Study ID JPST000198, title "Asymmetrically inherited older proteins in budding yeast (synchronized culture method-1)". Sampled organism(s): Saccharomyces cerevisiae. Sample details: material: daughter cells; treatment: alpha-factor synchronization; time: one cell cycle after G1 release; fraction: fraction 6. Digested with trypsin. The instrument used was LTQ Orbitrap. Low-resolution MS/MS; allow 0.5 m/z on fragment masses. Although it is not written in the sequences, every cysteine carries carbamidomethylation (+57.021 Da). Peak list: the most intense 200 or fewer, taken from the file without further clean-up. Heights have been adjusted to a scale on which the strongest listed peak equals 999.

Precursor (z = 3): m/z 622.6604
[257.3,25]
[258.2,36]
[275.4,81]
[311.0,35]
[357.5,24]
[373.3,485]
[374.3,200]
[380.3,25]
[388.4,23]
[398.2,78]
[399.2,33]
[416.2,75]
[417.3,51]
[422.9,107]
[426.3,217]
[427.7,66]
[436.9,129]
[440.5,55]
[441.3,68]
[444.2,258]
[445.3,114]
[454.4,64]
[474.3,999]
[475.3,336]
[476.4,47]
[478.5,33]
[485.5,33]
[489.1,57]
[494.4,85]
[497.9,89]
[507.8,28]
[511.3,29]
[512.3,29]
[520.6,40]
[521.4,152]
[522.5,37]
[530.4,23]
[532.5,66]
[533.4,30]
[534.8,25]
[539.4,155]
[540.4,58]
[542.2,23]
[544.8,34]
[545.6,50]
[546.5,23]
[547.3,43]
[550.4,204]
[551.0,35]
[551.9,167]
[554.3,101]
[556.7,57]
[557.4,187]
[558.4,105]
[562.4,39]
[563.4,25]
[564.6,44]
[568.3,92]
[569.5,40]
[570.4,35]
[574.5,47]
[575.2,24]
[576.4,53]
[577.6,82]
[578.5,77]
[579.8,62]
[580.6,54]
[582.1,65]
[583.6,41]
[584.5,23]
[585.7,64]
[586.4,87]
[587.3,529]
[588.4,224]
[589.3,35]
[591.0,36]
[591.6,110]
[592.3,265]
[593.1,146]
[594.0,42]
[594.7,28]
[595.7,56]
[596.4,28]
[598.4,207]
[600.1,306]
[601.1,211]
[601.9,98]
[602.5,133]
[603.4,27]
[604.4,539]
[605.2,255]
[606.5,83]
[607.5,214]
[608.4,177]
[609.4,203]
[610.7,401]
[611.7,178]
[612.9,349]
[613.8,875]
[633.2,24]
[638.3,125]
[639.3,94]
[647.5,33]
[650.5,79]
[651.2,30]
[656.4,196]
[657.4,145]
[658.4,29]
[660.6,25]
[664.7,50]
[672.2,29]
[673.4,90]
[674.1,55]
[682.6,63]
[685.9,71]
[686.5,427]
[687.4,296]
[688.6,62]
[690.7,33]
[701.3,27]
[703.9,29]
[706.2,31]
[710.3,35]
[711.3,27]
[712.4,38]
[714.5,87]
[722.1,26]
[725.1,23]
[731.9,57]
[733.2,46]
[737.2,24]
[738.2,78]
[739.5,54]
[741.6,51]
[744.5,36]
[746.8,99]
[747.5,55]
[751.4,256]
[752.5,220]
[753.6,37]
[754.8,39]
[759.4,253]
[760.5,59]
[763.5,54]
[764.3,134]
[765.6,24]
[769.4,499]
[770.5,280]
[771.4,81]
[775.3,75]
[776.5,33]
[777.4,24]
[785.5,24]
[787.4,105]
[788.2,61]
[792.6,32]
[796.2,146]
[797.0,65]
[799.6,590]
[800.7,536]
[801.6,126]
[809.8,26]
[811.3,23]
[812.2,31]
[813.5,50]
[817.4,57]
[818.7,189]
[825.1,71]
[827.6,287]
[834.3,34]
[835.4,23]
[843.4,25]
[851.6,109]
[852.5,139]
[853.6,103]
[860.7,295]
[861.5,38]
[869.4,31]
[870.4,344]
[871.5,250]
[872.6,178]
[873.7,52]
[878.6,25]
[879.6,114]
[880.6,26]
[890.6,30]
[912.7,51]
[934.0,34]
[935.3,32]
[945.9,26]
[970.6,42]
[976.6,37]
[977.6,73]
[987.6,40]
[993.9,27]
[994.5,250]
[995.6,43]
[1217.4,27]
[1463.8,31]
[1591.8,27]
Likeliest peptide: LVKPSSFIDDNEFVQK (99%)
Theoretical neutral mass: 1864.9571 Da | Matched intensity: 13% | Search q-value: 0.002 | From protein: Polyphosphatidylinositol phosphatase INP52 (INP52, P50942) | Location: 474-489 | Taxon: Saccharomyces cerevisiae | Observed mass: 1864.959 Da | Residues the ladder does not order: L1-V2, K3-F7
Marked peaks: y2 275.4, b8(2+) 436.9, b9(2+) 494.4, y8(2+) 497.9, y4 521.4, y4+i 522.5, b10(2+) 551.9, y9(2+) 554.3, y5 650.5, b12(2+) 673.4, b13(2+) 746.8, b7 759.4, b7+i 760.5, y6 764.3, b14-18(2+) 787.4, y14(2+) 827.6, b15-18(2+) 851.6, b15(2+) 860.7, y7 879.6, y7+i 880.6, b9 987.6, y8 994.5, y8+i 995.6, b14 1591.8